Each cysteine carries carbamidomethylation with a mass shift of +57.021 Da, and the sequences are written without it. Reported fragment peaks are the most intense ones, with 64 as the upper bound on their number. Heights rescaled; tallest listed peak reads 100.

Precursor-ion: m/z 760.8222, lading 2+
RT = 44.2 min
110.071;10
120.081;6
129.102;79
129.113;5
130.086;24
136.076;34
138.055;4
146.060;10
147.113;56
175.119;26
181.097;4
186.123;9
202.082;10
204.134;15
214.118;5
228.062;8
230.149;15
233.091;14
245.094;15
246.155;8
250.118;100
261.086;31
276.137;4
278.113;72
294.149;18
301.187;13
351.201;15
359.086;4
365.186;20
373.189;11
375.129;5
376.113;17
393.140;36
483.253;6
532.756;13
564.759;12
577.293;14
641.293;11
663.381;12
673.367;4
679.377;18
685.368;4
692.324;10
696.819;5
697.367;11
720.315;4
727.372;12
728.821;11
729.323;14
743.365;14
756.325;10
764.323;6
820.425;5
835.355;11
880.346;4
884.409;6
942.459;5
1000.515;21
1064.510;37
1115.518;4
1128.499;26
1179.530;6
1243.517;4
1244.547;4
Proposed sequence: NYDPM[Oxidation]KDFEAM[Oxidation]K (99%)
Modifications: oxidation on M5 and oxidation on M11; Calculated mass: 1519.6323 Da; Precursor mass error: -1.6 ppm; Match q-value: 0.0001; Observed mass: 1519.630 Da; Order taken from the database: N1-Y2, P4-M5, F8-E9
Fragment ions:
120.081 F immonium
129.102 y1-H2O
130.086 y1-NH3
136.076 Y immonium
147.113 y1
230.149 y2-CH4SO
245.094 int PM[Oxidation]
250.118 a2
261.086 b2-NH3
276.137 y2-H2O
278.113 b2
294.149 y2
301.187 y3-CH4SO
365.186 y3
373.189 int PM[Oxidation]K
375.129 b3-H2O
376.113 b3-NH3
393.140 b3
532.756 y9-CH4SO++
564.759 y9++
641.293 y5
692.324 y6-CH4SO
728.821 precursor-CH4SO++
729.323 precursor-CH4SO++ isotope
756.325 y6
764.323 int PM[Oxidation]KDFE
820.425 y7-CH4SO
880.346 b7
884.409 y7
1064.510 y9-CH4SO
1128.499 y9
1179.530 y10-CH4SO
1243.517 y10

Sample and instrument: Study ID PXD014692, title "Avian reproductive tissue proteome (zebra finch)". The sample was prepared from Taeniopygia guttata. Experimental condition: run type: fraction series; extract: RIPA buffer protein extract, SDS-PAGE in-gel tryptic digest. Proteolysis: trypsin. The measurements used Q Exactive as the mass spectrometer and HCD for fragmentation.